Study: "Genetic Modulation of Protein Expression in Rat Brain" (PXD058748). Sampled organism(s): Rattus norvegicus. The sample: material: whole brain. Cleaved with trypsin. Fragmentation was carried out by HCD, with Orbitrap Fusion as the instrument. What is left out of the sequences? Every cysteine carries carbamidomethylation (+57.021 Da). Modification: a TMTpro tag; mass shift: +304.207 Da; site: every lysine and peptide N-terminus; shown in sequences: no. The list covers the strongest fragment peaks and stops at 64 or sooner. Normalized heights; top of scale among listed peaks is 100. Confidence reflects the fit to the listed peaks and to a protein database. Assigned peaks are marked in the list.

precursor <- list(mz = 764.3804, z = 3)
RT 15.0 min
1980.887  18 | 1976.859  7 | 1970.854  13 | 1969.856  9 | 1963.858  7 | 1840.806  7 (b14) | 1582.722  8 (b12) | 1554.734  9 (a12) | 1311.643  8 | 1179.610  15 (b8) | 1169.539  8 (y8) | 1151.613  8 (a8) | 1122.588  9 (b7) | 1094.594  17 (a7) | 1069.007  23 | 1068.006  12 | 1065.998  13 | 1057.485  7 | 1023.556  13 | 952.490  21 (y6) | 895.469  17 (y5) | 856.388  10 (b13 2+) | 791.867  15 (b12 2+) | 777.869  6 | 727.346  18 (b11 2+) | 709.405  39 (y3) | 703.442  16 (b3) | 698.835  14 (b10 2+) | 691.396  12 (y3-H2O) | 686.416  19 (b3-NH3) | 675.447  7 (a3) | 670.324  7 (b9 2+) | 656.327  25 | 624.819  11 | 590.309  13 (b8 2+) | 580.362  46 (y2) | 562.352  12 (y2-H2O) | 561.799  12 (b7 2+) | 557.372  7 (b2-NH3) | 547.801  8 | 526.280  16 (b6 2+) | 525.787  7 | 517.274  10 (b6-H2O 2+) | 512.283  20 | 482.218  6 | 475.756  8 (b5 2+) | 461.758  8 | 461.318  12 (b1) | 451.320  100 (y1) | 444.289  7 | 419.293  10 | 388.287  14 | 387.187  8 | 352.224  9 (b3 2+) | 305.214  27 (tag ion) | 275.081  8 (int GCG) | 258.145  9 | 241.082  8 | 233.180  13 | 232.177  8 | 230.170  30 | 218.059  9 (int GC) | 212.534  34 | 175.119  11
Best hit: RLESCTAGCGGEEEK (99%)
Theoretical neutral mass: 2290.1179 Da; Matched intensity: 60%; Bond coverage: 12 of 14; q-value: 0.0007; From protein: Oxysterol-binding protein (Osbp2, D3ZHG4); Protein positions: 888-902; Order not shown by the fragments: L2-E3, S4-C5